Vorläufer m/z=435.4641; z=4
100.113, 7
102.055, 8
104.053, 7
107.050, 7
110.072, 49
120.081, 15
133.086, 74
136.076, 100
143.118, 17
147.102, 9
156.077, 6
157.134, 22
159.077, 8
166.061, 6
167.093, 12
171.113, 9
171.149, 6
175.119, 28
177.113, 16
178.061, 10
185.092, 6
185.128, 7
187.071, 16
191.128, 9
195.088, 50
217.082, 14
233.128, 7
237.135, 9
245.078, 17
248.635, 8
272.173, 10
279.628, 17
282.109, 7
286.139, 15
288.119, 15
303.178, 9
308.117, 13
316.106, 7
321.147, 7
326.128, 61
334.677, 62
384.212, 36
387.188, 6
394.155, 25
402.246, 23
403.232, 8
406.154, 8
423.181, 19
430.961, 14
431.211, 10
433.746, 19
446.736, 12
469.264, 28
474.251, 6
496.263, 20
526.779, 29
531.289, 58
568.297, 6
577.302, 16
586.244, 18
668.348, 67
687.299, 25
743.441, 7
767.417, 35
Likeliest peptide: GHMPYTDAVVHEVQR [99%]
Mods: none
Protein: Cytochrome P450 2C19 (CYP2C19, P33261)
Position in protein: 343-357
Residues the ladder does not order: G1-H2
Peak annotations:
E immonium	102.055
M immonium	104.053
H immonium	110.072
Y immonium	136.076
internal AV-CO	143.118
internal DA-CO	159.077
a2	167.093
internal AV	171.113
y1	175.119
internal DA	187.071
b2	195.088
internal TD	217.082
internal VH	237.135
internal DAV	286.139
internal TDA	288.119
y2	303.178
b3-H2O	308.117
b3	326.128
y5(2+)	334.677
y6(2+)	384.212
internal TDAV	387.188
y3	402.246
b4	423.181
p-H2O(4+)	430.961
p-NH3(4+)	431.211
y7(2+)	433.746
y8(2+)	469.264
y9(2+)	526.779
y4	531.289
y10-H2O(2+)	568.297
y10(2+)	577.302
b5	586.244
y5	668.348
b6	687.299
y6	767.417

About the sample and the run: Sample: Homo sapiens. Sample details: method: Q Exactive, LC-MS/MS. Proteins were digested with trypsin. Spectra were acquired by HCD fragmentation.